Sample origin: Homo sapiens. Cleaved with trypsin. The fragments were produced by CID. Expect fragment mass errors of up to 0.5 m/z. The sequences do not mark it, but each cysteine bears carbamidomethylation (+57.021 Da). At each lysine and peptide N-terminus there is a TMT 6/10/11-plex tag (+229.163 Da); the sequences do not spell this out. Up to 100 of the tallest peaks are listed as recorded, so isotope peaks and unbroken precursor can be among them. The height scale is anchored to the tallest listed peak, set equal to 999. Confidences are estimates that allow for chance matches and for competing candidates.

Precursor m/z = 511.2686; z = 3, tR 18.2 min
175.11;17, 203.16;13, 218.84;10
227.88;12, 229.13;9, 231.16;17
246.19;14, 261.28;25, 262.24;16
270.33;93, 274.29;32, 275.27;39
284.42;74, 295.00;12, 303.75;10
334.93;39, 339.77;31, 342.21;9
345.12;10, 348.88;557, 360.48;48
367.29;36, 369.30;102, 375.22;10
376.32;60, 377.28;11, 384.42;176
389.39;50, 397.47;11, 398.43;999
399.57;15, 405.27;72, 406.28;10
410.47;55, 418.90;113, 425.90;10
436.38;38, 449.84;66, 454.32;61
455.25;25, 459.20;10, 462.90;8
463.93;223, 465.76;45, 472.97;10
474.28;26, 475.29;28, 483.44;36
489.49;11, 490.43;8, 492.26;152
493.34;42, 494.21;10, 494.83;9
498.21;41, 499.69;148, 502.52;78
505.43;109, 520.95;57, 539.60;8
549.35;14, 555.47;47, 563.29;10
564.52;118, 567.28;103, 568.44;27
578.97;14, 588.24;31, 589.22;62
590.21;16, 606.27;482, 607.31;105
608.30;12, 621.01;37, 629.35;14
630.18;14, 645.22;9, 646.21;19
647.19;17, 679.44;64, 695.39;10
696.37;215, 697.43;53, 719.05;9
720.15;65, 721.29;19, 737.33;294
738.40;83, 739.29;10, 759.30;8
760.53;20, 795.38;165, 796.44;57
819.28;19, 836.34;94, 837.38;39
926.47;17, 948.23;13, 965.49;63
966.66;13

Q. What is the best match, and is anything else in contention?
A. HSLEVMNSMVR
Est. probability: 99%

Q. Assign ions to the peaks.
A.
274.29  y2
405.27  y3
492.26  y4
606.27  y5
737.33  y6
369.30  y6^2+
836.34  y7
418.90  y7^2+
965.49  y8
483.44  y8^2+
367.29  b1
454.32  b2
567.28  b3
696.37  b4
348.88  b4^2+
795.38  b5
398.43  b5^2+
463.93  b6^2+
520.95  b7^2+
564.52  b8^2+
679.44  b10^2+
588.24  y5-H2O
589.22  y5-NH3
505.43  parent-H2O^3+
406.28  y3 isotope
455.25  b2 isotope
493.34  y4 isotope
568.44  b3 isotope
590.21  y5-NH3 isotope
607.31  y5 isotope
697.43  b4 isotope
738.40  y6 isotope
796.44  b5 isotope
837.38  y7 isotope
966.66  y8 isotope

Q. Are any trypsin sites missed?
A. Count: 0.

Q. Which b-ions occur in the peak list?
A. b1, b2, b3, b4, b5, b6, b7, b8 and b10.

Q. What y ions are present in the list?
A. y2, y3, y4, y5, y6, y7 and y8.

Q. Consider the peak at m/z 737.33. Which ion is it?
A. m/z 737.33 is due to y6, that is, the last 6 residues (MNSMVR), charge 1+.